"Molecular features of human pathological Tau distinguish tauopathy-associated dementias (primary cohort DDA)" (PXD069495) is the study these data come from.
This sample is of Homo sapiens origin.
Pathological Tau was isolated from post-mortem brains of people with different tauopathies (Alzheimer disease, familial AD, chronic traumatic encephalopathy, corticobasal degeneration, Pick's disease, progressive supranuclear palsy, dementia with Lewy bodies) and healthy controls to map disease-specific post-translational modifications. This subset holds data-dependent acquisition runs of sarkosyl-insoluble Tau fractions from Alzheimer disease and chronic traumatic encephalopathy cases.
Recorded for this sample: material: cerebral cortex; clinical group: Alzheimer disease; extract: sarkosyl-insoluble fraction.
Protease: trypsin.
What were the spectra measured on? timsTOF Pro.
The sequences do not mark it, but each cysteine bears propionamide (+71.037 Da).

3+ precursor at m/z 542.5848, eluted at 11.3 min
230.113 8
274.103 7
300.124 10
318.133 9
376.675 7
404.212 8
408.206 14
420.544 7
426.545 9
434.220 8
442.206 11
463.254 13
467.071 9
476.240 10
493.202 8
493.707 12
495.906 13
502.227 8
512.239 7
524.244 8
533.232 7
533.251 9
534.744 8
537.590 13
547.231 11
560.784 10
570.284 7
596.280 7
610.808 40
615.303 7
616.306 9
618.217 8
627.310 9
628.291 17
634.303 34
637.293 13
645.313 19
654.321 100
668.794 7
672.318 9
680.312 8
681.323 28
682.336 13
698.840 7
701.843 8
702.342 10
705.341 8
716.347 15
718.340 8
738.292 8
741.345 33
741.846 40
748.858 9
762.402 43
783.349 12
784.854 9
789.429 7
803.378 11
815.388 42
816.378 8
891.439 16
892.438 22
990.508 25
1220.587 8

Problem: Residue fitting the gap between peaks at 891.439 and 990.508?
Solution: The observed gap, 99.069, agrees with the residue mass of valine (V), 99.068.

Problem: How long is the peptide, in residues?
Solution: Peptide length = 14 residues.

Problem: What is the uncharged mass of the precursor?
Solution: Using (m/z − 1.00728) × 3, the mass is 1624.733 Da.

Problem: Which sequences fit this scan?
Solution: GSCSTEVEKETQEK (confidence 99%)

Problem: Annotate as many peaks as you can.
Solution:
  404.212 y3 +QEK
  634.303 y5 +ET
  762.402 y6 +K
  891.439 y7 +E
  990.508 y8 +V
  1220.587 y10 +TE
  610.808 y10²⁺
  654.321 y11²⁺ +S
  741.345 y12²⁺ +C
  784.854 y13²⁺ +S
  645.313 y11-H2O²⁺
  618.217 b6-H2O
  741.846 y12²⁺+i

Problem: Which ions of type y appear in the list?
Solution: y3, y5, y6, y7, y8, y10, y11, y12 and y13.

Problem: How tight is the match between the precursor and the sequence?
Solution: The calculated value is m/z 542.5823, and the resulting error is +4.6 ppm.

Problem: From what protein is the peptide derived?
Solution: V-type proton ATPase subunit G 1 (ATP6V1G1, O75348), residues 67 to 80.

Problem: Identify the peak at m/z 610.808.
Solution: For m/z 610.808, the assignment is y10²⁺: the last 10 residues (TEVEKETQEK), charge 2+.